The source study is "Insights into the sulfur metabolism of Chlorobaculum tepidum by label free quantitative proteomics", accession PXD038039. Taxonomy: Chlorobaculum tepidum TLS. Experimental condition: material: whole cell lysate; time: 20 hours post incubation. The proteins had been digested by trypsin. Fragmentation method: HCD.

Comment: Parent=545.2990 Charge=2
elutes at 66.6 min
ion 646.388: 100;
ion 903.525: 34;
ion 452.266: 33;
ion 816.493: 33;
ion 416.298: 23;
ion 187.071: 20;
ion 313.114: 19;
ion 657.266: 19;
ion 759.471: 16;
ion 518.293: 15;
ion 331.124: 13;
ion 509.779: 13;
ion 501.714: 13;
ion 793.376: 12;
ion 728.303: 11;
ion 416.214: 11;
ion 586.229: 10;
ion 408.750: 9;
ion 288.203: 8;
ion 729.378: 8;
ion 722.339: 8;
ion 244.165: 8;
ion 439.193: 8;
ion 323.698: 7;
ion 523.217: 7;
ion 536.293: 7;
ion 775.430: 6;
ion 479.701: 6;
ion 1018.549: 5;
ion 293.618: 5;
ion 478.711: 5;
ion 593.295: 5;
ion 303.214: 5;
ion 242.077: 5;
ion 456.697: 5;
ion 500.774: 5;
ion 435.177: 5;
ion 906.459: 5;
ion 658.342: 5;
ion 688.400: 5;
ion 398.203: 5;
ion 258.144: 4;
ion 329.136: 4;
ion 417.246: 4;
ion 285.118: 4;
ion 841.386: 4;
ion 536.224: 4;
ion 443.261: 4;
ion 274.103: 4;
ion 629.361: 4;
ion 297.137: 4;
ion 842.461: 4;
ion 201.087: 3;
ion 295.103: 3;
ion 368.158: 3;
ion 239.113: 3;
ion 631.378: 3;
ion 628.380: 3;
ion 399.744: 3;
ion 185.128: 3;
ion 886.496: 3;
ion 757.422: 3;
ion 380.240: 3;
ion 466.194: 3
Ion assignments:
y2 +RK	303.214
y3 +L	416.298
y5 +TE	646.388
y5++	323.698
y6 +I	759.471
y6++	380.240
y7 +G	816.493
y7++	408.750
y8 +S	903.525
y8++	452.266
y9 +D	1018.549
y9++	509.779
b2 +AD	187.071
b3 +S	274.103
b4 +G	331.124
y5-H2O	628.380
y5-NH3	629.361
y7-H2O++	399.744
y8-NH3	886.496
y8-H2O++	443.261
y9-H2O++	500.774
b4-H2O	313.114
p-H2O++	536.293
internal SGI	258.144
Suggested sequence: ADSGITELRK (confident, 99%)
Modified residues: none
Chemical formula: C45H80N14O17
Precursor mass error: +0.8 ppm
Observed mass: 1088.583 Da
Cleavage: one end was not made by the enzyme